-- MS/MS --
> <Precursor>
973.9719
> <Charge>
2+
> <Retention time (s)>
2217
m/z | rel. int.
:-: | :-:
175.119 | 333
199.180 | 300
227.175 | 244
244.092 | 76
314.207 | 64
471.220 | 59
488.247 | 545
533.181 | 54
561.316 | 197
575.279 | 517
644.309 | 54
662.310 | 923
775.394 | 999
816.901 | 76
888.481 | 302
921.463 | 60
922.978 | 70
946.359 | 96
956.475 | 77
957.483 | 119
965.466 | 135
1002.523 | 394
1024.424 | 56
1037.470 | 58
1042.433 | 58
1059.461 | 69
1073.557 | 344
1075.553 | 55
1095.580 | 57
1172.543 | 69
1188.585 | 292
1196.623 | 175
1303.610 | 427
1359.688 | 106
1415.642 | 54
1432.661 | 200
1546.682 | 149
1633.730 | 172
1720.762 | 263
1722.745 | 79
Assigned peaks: {"175.119": "y1", "199.180": "a2", "227.175": "b2", "244.092": "internal NE", "314.207": "b3", "471.220": "y4-NH3", "488.247": "y4", "575.279": "y5", "662.310": "y6", "775.394": "y7", "888.481": "y8", "1002.523": "y9", "1042.433": "b10-NH3", "1059.461": "b10", "1073.557": "y10", "1172.543": "b11", "1188.585": "y11", "1303.610": "y12", "1432.661": "y13", "1633.730": "y15", "1720.762": "y16"}
Hits:
1. LLSSNEDDANILSSPTDR: almost certain
Modifications: none
Calculated mass: 1945.9229 Da
Precursor error: +3.3 ppm
Matched intensity: 79%
Protein: Mediator of RNA polymerase II transcription subunit 24 (MED24, O75448)
Location: 860-877

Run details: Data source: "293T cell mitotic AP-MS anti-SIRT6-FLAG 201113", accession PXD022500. Sample organism: Homo sapiens. The sample: strain: HEK293T; material: cells; treatment: paclitaxel (mitotic arrest); time: mitosis; medium: DMEM with 10% fetal bovine serum; extract: anti-FLAG immunoprecipitation, in-gel digest. Protease: trypsin. Fragmentation was carried out by HCD, with Q Exactive HF as the instrument.